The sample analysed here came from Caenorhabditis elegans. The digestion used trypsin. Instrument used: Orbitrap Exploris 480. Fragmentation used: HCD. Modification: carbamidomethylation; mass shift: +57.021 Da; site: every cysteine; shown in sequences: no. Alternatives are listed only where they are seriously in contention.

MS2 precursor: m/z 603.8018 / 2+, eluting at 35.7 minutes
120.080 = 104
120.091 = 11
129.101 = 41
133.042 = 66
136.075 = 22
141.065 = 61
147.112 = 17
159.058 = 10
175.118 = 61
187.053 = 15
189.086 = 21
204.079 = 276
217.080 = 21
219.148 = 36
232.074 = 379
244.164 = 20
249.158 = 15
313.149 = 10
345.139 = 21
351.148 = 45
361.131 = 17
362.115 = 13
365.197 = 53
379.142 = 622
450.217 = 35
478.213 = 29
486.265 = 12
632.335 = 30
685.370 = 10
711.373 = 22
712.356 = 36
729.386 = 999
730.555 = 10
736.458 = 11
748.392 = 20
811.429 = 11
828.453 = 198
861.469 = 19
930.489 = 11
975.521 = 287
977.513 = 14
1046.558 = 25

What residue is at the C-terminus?
Arginine, symbol R.

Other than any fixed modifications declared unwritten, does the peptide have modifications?
Modifications to report: none.

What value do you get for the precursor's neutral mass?
Multiplying (m/z − 1.00728) by 2 gives a neutral mass of 1205.589 Da.

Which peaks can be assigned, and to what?
175.12 = y1; 632.34 = y5; 729.39 = y6; 365.20 = y6++; 828.45 = y7; 975.52 = y8; 1046.56 = y9; 232.07 = b2; 379.14 = b3; 478.21 = b4; 711.37 = y6-H2O; 712.36 = y6-NH3; 811.43 = y7-NH3; 361.13 = b3-H2O; 133.04 = a1; 204.08 = a2; 351.15 = a3; 450.22 = a4; 313.15 = internal-PTN; 120.08 = Imm-F

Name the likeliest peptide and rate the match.
CAFVPTNLER
Confidence in the match: 0.99

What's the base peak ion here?
The peak at m/z 729.386 is assigned to y6, which represents the last 6 residues (PTNLER), charge 1+.

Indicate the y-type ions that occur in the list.
y1, y5, y6, y7, y8 and y9.

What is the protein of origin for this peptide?
P-granule-associated protein deps-1 (deps-1, Q9N303), residues 52 to 61.

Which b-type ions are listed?
b2, b3 and b4.